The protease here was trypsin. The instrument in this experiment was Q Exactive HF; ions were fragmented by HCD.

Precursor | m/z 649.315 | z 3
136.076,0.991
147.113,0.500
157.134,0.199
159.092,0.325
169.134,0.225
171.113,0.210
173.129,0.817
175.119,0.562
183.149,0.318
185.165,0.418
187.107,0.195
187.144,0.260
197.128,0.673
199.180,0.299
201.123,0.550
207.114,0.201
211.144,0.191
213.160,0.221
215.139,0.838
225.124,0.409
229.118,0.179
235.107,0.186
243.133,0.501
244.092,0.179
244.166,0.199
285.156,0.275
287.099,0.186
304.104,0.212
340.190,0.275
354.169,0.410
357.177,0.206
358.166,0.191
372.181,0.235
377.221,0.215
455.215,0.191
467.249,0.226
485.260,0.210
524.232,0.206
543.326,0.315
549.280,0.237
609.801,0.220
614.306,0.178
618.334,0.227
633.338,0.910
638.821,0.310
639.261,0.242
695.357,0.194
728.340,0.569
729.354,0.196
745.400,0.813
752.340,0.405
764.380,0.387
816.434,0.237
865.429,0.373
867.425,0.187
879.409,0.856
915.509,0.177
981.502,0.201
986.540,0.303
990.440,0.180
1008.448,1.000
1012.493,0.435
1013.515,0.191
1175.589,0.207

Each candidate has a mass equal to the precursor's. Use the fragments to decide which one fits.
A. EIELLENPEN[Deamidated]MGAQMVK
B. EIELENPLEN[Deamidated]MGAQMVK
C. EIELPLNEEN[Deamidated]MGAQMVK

It's B: EIELENPLEN[Deamidated]MGAQMVK. b and y ions that find a matching peak: 9 for A, 12 for B and 9 for C.

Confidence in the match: 99%
Marked peaks:
1008.45 y9
633.34 y6
879.41 y8
215.14 a2
728.34 b6
243.13 b2
147.11 y1
354.17 b3-H2O
225.12 b2-H2O
764.38 y7
372.18 b3
467.25 b4-H2O
609.80 y11++
377.22 y3
485.26 b4
357.18 internal-LEN
455.22 internal-PLEN[Deamidated]
990.44 y9-H2O
614.31 b5